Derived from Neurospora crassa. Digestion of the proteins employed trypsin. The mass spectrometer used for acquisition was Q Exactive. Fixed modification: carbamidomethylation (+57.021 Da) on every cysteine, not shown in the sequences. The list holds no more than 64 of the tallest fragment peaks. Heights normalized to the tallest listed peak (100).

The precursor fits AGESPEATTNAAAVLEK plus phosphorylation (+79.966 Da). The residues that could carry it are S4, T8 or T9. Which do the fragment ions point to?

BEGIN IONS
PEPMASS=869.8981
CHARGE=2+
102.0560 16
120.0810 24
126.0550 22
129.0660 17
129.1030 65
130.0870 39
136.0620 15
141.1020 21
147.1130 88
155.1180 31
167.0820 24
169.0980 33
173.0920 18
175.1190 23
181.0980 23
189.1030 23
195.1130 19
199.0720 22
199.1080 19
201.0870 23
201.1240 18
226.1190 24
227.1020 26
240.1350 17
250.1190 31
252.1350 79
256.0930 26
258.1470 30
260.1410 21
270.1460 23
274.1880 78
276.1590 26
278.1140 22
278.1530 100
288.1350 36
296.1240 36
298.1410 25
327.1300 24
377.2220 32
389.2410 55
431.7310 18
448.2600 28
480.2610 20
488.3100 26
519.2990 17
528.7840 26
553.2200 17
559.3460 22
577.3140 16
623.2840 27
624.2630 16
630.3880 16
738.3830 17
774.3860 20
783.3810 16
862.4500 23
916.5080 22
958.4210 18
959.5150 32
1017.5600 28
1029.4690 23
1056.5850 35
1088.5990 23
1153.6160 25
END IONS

y10 at 1017.5600 and y11 at 1088.5990: consistent with S4, not with T8. When tested against y9 at 916.5080, y10 at 1017.5600 and y11 at 1088.5990, the placement at S4 holds and the placement at T9 does not. The modification is placed on S4, which gives AGES(+79.97)PEATTNAAAVLEK.

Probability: 0.99
Peak assignments:
* 102.0560 = immonium E
* 129.0660 = b2
* 129.1030 = y1-H2O
* 130.0870 = y1-NH3
* 147.1130 = y1
* 258.1470 = y2-H2O
* 276.1590 = y2
* 298.1410 = internal-PEA
* 327.1300 = b4-H3PO4
* 389.2410 = y3
* 488.3100 = y4
* 559.3460 = y5
* 624.2630 = b7-H3PO4
* 630.3880 = y6
* 916.5080 = y9
* 1017.5600 = y10
* 1088.5990 = y11